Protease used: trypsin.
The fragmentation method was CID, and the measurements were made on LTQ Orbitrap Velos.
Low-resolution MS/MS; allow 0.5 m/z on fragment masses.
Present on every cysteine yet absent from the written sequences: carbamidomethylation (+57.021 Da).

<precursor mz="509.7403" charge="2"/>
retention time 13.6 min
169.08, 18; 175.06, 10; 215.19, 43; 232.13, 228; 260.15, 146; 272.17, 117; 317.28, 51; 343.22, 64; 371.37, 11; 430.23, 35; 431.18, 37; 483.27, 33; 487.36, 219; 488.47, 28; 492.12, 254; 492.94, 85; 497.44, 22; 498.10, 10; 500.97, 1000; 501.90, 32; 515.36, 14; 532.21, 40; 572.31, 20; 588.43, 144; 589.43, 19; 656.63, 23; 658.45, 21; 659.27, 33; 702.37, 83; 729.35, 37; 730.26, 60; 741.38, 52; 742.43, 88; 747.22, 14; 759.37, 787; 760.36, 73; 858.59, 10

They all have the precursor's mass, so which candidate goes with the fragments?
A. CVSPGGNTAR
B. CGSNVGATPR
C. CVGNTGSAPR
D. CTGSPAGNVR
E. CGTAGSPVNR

C, i.e. CVGNTGSAPR.

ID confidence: 99%
Identified fragments: 500.97 is precursor-18(2+); 759.37 is y8; 232.13 is a2; 487.36 is y5; 260.15 is b2; 588.43 is y6; 272.17 is y2; 742.43 is y8-17; 702.37 is y7; 760.36 is y8+i; 343.22 is y3; 730.26 is b8-17; 741.38 is y8-18; 317.28 is b3; 532.21 is b5; 729.35 is b8-18; 431.18 is b4; 430.23 is y4; 659.27 is b7-17; 488.47 is y5+i; 589.43 is y6+i